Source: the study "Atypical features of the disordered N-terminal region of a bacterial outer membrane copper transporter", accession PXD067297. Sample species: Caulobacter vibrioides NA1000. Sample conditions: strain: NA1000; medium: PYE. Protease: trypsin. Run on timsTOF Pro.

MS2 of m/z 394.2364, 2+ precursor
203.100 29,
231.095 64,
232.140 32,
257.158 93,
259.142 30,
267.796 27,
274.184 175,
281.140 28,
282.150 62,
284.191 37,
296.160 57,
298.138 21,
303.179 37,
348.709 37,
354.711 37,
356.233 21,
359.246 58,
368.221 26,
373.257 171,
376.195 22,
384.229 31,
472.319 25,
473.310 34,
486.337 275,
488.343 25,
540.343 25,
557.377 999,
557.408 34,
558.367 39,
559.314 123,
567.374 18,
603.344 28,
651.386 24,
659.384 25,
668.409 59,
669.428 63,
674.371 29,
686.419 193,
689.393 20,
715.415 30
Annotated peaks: a2 = 203.10; b2 = 231.10; y2-17 = 257.16; y2 = 274.18; y3-17 = 356.23; y3 = 373.26; y4 = 486.34; y5-17 = 540.34; y5 = 557.38; y6-18 = 668.41; y6 = 686.42
Sequence: TEALVVR
Confidence: near certain, 99%
Not ruled out: none in contention
Modified residues: none | Chemical formula: C34H62N10O11 | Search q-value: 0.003 | Taxon: Caulobacter vibrioides | Stretches of unproven order: V6-R7